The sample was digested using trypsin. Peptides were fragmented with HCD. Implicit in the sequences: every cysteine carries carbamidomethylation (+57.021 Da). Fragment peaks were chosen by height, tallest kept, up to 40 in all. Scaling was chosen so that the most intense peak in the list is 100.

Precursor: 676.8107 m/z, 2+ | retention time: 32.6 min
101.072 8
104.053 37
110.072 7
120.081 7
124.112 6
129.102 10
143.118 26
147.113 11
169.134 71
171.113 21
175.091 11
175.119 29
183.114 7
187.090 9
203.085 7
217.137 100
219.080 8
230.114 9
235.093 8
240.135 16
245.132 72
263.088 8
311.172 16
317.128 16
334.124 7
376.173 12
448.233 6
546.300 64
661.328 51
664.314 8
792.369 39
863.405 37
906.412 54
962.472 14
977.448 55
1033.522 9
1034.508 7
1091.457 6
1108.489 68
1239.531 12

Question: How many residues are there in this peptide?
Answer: Number of residues: 12.

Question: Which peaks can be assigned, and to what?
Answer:
175.12: y1 +R
546.30: y5
661.33: y6 +D
792.37: y7 +M
906.41: y8 +N
977.45: y9 +A
1108.49: y10 +M
1239.53: y11 +M
245.13: b2 +IM
376.17: b3 +M
1091.46: y10-NH3
217.14: a2
175.09: int. MA-CO
203.09: int. MA
235.09: int. MM-CO
263.09: int. MM
317.13: int. MAN
334.12: int. MMA
101.07: Q immonium
104.05: M immonium

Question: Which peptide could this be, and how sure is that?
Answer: IMMANMDGSQVR
Certainty: 99%

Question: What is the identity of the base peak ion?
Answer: m/z 217.137 is due to a2, that is, the first 2 residues (IM), charge 1+, minus CO.

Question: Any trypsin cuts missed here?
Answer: Zero missed sites.